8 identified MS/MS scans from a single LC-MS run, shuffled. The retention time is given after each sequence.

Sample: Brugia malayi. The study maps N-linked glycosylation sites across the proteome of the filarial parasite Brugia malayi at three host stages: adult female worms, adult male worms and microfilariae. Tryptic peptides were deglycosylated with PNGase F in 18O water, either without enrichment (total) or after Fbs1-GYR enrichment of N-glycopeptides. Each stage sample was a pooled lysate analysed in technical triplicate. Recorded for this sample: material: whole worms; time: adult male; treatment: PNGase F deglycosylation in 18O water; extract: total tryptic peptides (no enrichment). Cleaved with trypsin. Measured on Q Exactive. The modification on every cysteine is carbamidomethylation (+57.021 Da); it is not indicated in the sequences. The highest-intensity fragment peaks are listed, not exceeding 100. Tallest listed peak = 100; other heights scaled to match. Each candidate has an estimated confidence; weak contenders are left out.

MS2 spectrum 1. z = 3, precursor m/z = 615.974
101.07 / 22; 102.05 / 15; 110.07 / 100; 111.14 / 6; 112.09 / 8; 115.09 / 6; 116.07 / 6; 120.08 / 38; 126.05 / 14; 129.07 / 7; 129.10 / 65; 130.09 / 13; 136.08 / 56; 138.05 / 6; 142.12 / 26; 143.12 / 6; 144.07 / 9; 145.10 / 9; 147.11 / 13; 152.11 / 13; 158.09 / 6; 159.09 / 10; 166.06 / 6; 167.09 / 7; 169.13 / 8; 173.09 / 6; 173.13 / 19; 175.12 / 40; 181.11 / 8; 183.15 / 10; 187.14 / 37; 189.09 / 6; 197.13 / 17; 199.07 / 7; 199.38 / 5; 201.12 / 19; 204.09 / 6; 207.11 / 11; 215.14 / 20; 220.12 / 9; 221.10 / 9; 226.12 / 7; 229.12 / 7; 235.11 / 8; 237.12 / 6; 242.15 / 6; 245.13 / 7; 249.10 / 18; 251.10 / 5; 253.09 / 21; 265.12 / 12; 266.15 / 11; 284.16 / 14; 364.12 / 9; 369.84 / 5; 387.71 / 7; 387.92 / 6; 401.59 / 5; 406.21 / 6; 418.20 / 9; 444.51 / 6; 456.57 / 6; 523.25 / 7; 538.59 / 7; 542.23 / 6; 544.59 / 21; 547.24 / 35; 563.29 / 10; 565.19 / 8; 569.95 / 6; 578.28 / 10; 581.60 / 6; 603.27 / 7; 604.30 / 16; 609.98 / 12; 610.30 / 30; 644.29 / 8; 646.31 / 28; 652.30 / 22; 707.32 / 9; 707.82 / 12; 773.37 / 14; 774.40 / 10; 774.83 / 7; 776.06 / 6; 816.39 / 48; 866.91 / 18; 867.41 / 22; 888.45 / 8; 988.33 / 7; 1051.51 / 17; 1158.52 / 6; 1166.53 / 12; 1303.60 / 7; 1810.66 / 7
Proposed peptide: LTSLQHDYNKVENER
Reliability: firm
Peaks accounted for:
| m/z | ion |
|---|---|
| 101.07 | immonium Q |
| 102.05 | immonium E |
| 110.07 | immonium H |
| 112.09 | immonium R-NH3 |
| 136.08 | immonium Y |
| 158.09 | y1-NH3 |
| 173.13 | internal SL-CO |
| 175.12 | y1 |
| 187.14 | a2 |
| 189.09 | internal TS |
| 197.13 | b2-H2O |
| 201.12 | internal SL |
| 215.14 | b2 |
| 229.12 | internal VE |
| 242.15 | internal LQ |
| 253.09 | internal HD |
| 265.12 | y4-H2O++ |
| 284.16 | b3-H2O |
| 387.71 | y6++ |
| 406.21 | internal YNK |
| 418.20 | y3 |
| 544.59 | y13+++ |
| 547.24 | y4 |
| 578.28 | y14+++ |
| 610.30 | prec-NH3+++ |
| 646.31 | y5 |
| 652.30 | y10++ |
| 707.32 | y11-H2O++ |
| 707.82 | y11-NH3++ |
| 774.40 | y6 |
| 816.39 | y13++ |
| 866.91 | y14++ |
| 867.41 | y14++ isotope |
| 888.45 | y7 |
| 1051.51 | y8 |
| 1166.53 | y9 |
| 1303.60 | y10 |
Retention time: 144.4 min

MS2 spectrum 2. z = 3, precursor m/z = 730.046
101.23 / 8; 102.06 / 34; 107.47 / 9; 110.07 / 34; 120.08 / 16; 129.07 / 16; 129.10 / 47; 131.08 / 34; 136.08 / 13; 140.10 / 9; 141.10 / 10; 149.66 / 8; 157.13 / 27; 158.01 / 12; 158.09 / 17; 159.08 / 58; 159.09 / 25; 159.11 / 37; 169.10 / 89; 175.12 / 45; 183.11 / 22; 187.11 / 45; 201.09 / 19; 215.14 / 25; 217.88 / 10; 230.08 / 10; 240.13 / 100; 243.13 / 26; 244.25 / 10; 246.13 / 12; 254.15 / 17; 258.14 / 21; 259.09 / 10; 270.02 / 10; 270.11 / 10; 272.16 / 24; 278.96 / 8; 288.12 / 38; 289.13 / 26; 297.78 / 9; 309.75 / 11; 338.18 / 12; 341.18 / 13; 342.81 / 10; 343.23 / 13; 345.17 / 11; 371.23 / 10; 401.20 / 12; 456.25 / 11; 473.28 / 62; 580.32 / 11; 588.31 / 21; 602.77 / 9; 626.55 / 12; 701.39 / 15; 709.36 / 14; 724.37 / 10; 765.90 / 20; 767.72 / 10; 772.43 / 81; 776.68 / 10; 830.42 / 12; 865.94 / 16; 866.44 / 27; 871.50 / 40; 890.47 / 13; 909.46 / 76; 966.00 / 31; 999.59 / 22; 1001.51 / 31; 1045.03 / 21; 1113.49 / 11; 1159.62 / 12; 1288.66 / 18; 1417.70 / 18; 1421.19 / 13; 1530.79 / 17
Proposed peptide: VSALSAELEECKVALDNAIR
Reliability: firm
Peaks accounted for:
| m/z | ion |
|---|---|
| 102.06 | immonium E |
| 131.08 | internal SA-CO |
| 158.09 | y1-NH3 |
| 159.08 | internal SA |
| 159.11 | a2 |
| 169.10 | b2-H2O |
| 175.12 | y1 |
| 187.11 | b2 |
| 201.09 | internal AE |
| 215.14 | internal EL-CO |
| 230.08 | internal DN |
| 240.13 | b3-H2O |
| 243.13 | internal EL |
| 254.15 | internal SAL-H2O |
| 258.14 | b3 |
| 259.09 | internal EE |
| 270.11 | internal SAE-H2O |
| 272.16 | internal SAL |
| 288.12 | internal SAE |
| 289.13 | internal CK |
| 343.23 | a4 |
| 371.23 | b4 |
| 401.20 | internal LSAE |
| 456.25 | y4-NH3 |
| 473.28 | y4 |
| 580.32 | y10++ |
| 588.31 | y5 |
| 701.39 | y6 |
| 709.36 | y12++ |
| 724.37 | prec-NH3+++ |
| 765.90 | y13++ |
| 772.43 | y7 |
| 830.42 | y14++ |
| 865.94 | y15++ |
| 866.44 | y15++ isotope |
| 871.50 | y8 |
| 909.46 | y16++ |
| 966.00 | y17++ |
| 999.59 | y9 |
| 1001.51 | y18++ |
| 1045.03 | y19++ |
| 1159.62 | y10 |
| 1288.66 | y11 |
| 1417.70 | y12 |
| 1530.79 | y13 |
Retention time: 159.4 min

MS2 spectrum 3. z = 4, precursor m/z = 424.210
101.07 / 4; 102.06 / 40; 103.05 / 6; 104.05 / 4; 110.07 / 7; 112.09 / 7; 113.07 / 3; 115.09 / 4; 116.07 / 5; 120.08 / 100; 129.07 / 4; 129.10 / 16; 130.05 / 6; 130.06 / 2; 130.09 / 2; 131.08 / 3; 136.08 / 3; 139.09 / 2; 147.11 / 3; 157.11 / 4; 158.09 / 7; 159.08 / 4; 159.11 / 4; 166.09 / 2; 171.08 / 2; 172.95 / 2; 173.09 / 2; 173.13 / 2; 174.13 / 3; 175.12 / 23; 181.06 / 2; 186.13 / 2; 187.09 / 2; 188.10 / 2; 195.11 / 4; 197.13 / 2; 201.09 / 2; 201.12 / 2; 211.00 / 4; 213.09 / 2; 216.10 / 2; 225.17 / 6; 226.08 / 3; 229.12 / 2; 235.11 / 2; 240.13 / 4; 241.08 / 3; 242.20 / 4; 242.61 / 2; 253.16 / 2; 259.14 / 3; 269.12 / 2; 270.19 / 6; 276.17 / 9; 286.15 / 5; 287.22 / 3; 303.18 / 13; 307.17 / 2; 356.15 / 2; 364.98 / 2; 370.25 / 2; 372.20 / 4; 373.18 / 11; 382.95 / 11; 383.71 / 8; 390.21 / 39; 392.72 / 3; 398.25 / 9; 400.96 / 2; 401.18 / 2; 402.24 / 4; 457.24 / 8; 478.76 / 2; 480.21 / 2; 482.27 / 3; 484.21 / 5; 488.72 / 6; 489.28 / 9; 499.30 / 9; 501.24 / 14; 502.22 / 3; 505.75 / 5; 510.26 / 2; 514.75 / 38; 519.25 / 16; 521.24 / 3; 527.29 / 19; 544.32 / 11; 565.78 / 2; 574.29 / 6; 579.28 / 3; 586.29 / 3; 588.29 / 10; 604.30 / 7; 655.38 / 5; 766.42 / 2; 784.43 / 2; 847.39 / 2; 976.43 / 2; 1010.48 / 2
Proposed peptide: RIQEKEEDFENTR
Reliability: firm
Peaks accounted for:
| m/z | ion |
|---|---|
| 101.07 | immonium Q |
| 102.06 | immonium E |
| 112.09 | immonium R-NH3 |
| 120.08 | immonium F |
| 157.11 | y1-H2O |
| 158.09 | y1-NH3 |
| 175.12 | y1 |
| 187.09 | y3-NH3++ |
| 188.10 | internal NT-CO |
| 216.10 | internal NT |
| 242.20 | a2 |
| 253.16 | b2-NH3 |
| 259.14 | y2-NH3 |
| 270.19 | b2 |
| 276.17 | y2 |
| 370.25 | a3 |
| 372.20 | y3-H2O |
| 373.18 | y3-NH3 |
| 383.71 | b6-H2O++ |
| 390.21 | y3 |
| 392.72 | b6++ |
| 398.25 | b3 |
| 457.24 | b7++ |
| 499.30 | a4 |
| 501.24 | y4-H2O |
| 505.75 | b8-H2O++ |
| 510.26 | b4-NH3 |
| 514.75 | b8++ |
| 519.25 | y4 |
| 527.29 | b4 |
| 579.28 | b9-H2O++ |
| 588.29 | b9++ |
| 655.38 | b5 |
| 766.42 | b6-H2O |
| 784.43 | b6 |
| 1010.48 | b8-H2O |
Retention time: 143.0 min

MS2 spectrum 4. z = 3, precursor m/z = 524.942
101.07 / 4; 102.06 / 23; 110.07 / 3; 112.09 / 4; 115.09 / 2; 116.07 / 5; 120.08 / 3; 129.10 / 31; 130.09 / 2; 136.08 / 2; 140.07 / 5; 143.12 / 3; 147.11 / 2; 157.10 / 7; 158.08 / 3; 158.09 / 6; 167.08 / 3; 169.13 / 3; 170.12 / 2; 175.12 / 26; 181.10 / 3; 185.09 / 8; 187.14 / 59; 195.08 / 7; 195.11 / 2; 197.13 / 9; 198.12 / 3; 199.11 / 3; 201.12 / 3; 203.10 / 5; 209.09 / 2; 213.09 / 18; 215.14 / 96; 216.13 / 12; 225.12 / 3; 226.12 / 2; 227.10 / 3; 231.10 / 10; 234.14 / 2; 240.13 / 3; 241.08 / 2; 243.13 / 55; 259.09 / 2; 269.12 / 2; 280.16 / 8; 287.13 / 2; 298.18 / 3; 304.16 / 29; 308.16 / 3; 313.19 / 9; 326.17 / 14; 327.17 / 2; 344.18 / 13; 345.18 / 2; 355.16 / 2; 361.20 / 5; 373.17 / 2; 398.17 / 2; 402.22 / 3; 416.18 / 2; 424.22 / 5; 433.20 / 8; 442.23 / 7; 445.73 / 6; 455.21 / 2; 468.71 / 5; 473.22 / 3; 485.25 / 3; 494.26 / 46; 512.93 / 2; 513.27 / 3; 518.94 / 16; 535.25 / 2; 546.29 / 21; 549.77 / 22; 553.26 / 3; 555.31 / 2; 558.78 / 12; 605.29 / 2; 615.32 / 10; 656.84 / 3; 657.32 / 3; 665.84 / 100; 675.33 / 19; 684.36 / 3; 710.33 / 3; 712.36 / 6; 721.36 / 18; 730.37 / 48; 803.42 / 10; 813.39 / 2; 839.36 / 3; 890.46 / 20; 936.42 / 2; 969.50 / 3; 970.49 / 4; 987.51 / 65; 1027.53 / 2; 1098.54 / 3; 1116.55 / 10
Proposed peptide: IETLEPSKEIEER
Reliability: firm
Peaks accounted for:
| m/z | ion |
|---|---|
| 102.06 | immonium E |
| 112.09 | immonium R-NH3 |
| 157.10 | internal PS-CO |
| 158.09 | y1-NH3 |
| 167.08 | internal PS-H2O |
| 175.12 | y1 |
| 185.09 | internal PS |
| 198.12 | internal SK-H2O |
| 199.11 | internal EP-CO |
| 203.10 | internal ET-CO |
| 209.09 | internal EP-H2O |
| 213.09 | internal ET-H2O |
| 215.14 | a2 |
| 216.13 | internal SK |
| 225.12 | b2-H2O |
| 227.10 | internal EP |
| 231.10 | internal ET |
| 241.08 | internal EE-H2O |
| 243.13 | b2 |
| 259.09 | internal EE |
| 287.13 | y2-NH3 |
| 304.16 | y2 |
| 313.19 | internal PSK |
| 326.17 | b3-H2O |
| 327.17 | internal SKE-H2O |
| 344.18 | b3 |
| 345.18 | internal SKE |
| 402.22 | y6++ |
| 416.18 | y3-NH3 |
| 433.20 | y3 |
| 442.23 | internal EPSK |
| 445.73 | y7++ |
| 473.22 | internal ETLE |
| 485.25 | y8-H2O++ |
| 494.26 | y8++ |
| 518.94 | prec-H2O+++ |
| 546.29 | y4 |
| 549.77 | y9-H2O++ |
| 555.31 | internal PSKEI |
| 558.78 | y9++ |
| 615.32 | y10++ |
| 656.84 | y11-H2O++ |
| 657.32 | y5-H2O |
| 665.84 | y11++ |
| 675.33 | y5 |
| 684.36 | internal PSKEIE |
| 721.36 | y12-H2O++ |
| 730.37 | y12++ |
| 803.42 | y6 |
| 890.46 | y7 |
| 969.50 | y8-H2O |
| 970.49 | y8-NH3 |
| 987.51 | y8 |
| 1027.53 | b9 |
| 1098.54 | y9-H2O |
| 1116.55 | y9 |
Retention time: 133.7 min

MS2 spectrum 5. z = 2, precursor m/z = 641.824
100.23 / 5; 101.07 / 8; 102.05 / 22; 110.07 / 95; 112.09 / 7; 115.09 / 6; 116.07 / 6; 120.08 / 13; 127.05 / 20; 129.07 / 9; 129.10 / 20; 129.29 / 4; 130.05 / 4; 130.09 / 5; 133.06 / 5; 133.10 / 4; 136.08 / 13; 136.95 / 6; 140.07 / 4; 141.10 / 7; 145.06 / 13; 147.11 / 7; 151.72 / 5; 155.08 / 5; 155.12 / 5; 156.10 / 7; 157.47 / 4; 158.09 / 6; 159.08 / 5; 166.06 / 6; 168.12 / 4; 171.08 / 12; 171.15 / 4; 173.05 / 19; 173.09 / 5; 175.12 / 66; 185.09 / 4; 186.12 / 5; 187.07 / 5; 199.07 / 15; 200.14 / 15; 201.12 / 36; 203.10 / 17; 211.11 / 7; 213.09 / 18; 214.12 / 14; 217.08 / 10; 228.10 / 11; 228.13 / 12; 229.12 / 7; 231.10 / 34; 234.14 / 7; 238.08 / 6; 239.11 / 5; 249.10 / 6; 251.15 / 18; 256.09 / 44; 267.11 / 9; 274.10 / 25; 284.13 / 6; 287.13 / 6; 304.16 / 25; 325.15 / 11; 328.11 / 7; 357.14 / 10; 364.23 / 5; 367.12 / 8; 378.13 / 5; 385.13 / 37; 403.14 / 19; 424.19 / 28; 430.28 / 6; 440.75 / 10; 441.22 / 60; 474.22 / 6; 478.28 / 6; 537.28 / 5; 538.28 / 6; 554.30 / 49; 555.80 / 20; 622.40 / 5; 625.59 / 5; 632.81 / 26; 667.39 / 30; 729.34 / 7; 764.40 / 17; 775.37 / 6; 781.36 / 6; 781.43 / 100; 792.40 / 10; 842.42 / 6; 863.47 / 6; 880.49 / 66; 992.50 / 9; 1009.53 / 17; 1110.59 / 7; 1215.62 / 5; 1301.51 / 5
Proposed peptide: GDTEVNLLHER
Reliability: firm
Peaks accounted for:
| m/z | ion |
|---|---|
| 102.05 | immonium E |
| 110.07 | immonium H |
| 112.09 | immonium R-NH3 |
| 145.06 | a2 |
| 158.09 | y1-NH3 |
| 173.05 | b2 |
| 175.12 | y1 |
| 186.12 | internal VN-CO |
| 199.07 | internal DT-H2O |
| 200.14 | internal NL-CO |
| 201.12 | internal EV-CO |
| 203.10 | internal TE-CO |
| 211.11 | internal EV-H2O |
| 213.09 | internal TE-H2O |
| 214.12 | internal VN |
| 217.08 | internal DT |
| 228.13 | internal NL |
| 229.12 | internal EV |
| 231.10 | internal TE |
| 239.11 | internal HE-CO |
| 249.10 | internal HE-H2O |
| 251.15 | internal LH |
| 256.09 | b3-H2O |
| 267.11 | internal HE |
| 274.10 | b3 |
| 287.13 | y2-NH3 |
| 304.16 | y2 |
| 364.23 | internal LLH |
| 385.13 | b4-H2O |
| 403.14 | b4 |
| 424.19 | y3-NH3 |
| 440.75 | y7++ |
| 441.22 | y3 |
| 478.28 | internal NLLH |
| 537.28 | y4-NH3 |
| 554.30 | y4 |
| 555.80 | y9++ |
| 632.81 | prec-H2O++ |
| 667.39 | y5 |
| 729.34 | b7 |
| 764.40 | y6-NH3 |
| 781.43 | y6 |
| 842.42 | b8 |
| 863.47 | y7-NH3 |
| 880.49 | y7 |
| 1009.53 | y8 |
| 1110.59 | y9 |
Retention time: 136.7 min

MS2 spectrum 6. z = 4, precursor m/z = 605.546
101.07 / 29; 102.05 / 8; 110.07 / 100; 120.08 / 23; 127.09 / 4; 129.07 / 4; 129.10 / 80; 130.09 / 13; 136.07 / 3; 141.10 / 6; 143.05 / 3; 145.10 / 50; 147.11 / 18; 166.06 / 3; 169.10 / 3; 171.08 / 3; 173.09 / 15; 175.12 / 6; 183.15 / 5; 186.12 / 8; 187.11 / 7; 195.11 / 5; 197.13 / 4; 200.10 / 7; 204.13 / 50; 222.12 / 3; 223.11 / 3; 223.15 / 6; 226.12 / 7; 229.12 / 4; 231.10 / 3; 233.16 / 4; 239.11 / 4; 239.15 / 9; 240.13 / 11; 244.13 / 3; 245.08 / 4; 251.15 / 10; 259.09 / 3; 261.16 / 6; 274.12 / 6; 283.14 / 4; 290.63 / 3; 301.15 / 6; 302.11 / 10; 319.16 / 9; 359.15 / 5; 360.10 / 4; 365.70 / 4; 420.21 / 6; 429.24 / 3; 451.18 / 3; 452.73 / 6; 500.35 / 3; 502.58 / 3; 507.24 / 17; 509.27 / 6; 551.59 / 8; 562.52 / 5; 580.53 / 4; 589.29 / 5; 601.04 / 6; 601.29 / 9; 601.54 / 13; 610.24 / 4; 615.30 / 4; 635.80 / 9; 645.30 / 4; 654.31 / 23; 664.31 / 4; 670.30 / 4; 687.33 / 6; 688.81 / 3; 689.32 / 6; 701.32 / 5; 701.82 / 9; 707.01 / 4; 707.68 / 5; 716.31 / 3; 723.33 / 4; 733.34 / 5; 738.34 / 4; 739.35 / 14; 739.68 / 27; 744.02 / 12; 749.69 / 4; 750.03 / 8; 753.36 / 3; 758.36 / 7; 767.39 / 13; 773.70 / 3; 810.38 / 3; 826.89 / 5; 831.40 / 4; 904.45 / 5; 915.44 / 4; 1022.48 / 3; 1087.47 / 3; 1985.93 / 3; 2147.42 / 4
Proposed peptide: TAQKEELDKDDELHLFSTDGK
Reliability: firm
Peaks accounted for:
| m/z | ion |
|---|---|
| 101.07 | immonium Q |
| 102.05 | immonium E |
| 110.07 | immonium H |
| 120.08 | immonium F |
| 129.10 | y1-H2O |
| 130.09 | y1-NH3 |
| 145.10 | a2 |
| 147.11 | y1 |
| 173.09 | b2 |
| 186.12 | y2-H2O |
| 187.11 | y2-NH3 |
| 200.10 | internal AQ |
| 204.13 | y2 |
| 223.15 | internal LH-CO |
| 229.12 | internal LD |
| 231.10 | internal EE-CO |
| 233.16 | internal LF-CO |
| 244.13 | internal DK |
| 245.08 | internal DE |
| 251.15 | internal LH |
| 259.09 | internal EE |
| 261.16 | internal LF |
| 283.14 | b3-H2O |
| 301.15 | b3 |
| 319.16 | y3 |
| 359.15 | internal DKD |
| 360.10 | internal DDE |
| 420.21 | y4 |
| 429.24 | b4 |
| 451.18 | internal FSTD |
| 452.73 | y8++ |
| 507.24 | y5 |
| 509.27 | y9++ |
| 551.59 | b14+++ |
| 562.52 | y19++++ |
| 589.29 | b15+++ |
| 601.04 | prec-H2O++++ |
| 601.29 | prec-NH3++++ |
| 601.54 | prec-NH3++++ isotope |
| 654.31 | y6 |
| 664.31 | y17+++ |
| 670.30 | b6-NH3 |
| 687.33 | b6 |
| 688.81 | y12++ |
| 701.82 | b12++ |
| 707.01 | y18+++ |
| 739.35 | b19+++ |
| 739.68 | b19+++ isotope |
| 749.69 | y19+++ |
| 750.03 | y19+++ isotope |
| 758.36 | b13++ |
| 767.39 | y7 |
| 810.38 | y14++ |
| 826.89 | b14++ |
| 904.45 | y8 |
| 915.44 | b8 |
Retention time: 158.3 min

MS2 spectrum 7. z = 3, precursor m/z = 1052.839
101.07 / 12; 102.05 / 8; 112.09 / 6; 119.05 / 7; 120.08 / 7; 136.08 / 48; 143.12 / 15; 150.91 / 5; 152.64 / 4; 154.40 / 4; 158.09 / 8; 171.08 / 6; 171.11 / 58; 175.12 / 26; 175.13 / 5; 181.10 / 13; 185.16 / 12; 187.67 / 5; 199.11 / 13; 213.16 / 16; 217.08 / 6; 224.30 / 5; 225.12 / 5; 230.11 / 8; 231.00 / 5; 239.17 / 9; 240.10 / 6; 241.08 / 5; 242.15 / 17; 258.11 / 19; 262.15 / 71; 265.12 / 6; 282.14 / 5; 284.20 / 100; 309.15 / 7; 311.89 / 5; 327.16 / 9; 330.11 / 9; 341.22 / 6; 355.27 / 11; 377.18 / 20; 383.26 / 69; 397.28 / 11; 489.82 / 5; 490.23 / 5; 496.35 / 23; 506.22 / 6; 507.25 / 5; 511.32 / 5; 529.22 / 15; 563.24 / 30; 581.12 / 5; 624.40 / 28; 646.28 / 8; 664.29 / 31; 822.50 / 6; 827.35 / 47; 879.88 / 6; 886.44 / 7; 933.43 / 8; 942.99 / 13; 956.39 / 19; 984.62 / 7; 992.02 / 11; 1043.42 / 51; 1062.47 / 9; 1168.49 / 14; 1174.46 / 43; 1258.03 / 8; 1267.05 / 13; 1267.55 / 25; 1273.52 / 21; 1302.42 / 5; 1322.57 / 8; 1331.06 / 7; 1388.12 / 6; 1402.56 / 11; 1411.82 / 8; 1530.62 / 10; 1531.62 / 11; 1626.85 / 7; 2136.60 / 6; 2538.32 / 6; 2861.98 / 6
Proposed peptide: AVIVIQPTPTQSDYLQEVMSEYTGEDSR
Reliability: firm
Peaks accounted for:
| m/z | ion |
|---|---|
| 101.07 | immonium Q |
| 102.05 | immonium E |
| 112.09 | immonium R-NH3 |
| 136.08 | immonium Y |
| 143.12 | a2 |
| 158.09 | y1-NH3 |
| 171.11 | b2 |
| 175.12 | y1 |
| 181.10 | internal PT-H2O |
| 185.16 | internal VI-CO |
| 199.11 | internal PT |
| 213.16 | internal VI |
| 217.08 | internal SE |
| 230.11 | internal TQ |
| 240.10 | internal QE-H2O |
| 242.15 | internal IQ |
| 258.11 | internal QE |
| 262.15 | y2 |
| 265.12 | internal YT |
| 284.20 | b3 |
| 309.15 | internal QPT-H2O |
| 327.16 | internal QPT |
| 341.22 | internal VIQ |
| 355.27 | a4 |
| 377.18 | y3 |
| 383.26 | b4 |
| 496.35 | b5 |
| 506.22 | y4 |
| 529.22 | internal PTQSD |
| 563.24 | y5 |
| 624.40 | b6 |
| 646.28 | y6-H2O |
| 664.29 | y6 |
| 822.50 | b8 |
| 827.35 | y7 |
| 956.39 | y8 |
| 1043.42 | y9 |
| 1174.46 | y10 |
| 1258.03 | y22-H2O++ |
| 1267.05 | y22++ |
| 1267.55 | y22++ isotope |
| 1273.52 | y11 |
| 1322.57 | y23-NH3++ |
| 1331.06 | y23++ |
| 1402.56 | y12 |
| 1530.62 | y13 |
| 1531.62 | y13 isotope |
| 1626.85 | b15 |
Retention time: 156.7 min

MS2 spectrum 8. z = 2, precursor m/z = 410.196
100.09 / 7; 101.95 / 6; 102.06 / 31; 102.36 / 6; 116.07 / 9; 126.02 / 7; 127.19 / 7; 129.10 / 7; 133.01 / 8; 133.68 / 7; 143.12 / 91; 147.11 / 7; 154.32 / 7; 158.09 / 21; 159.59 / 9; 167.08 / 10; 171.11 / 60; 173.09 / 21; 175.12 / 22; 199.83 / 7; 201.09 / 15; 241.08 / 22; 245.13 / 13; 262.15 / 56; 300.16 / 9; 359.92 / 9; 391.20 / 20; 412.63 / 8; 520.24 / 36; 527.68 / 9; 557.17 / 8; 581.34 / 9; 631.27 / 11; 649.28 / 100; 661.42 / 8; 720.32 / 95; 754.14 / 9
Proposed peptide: VAEEESR
Reliability: firm
Peaks accounted for:
| m/z | ion |
|---|---|
| 102.06 | immonium E |
| 143.12 | a2 |
| 158.09 | y1-NH3 |
| 171.11 | b2 |
| 173.09 | internal AE-CO |
| 175.12 | y1 |
| 201.09 | internal AE |
| 245.13 | y2-NH3 |
| 262.15 | y2 |
| 300.16 | b3 |
| 391.20 | y3 |
| 520.24 | y4 |
| 631.27 | y5-H2O |
| 649.28 | y5 |
| 720.32 | y6 |
Retention time: 70.8 min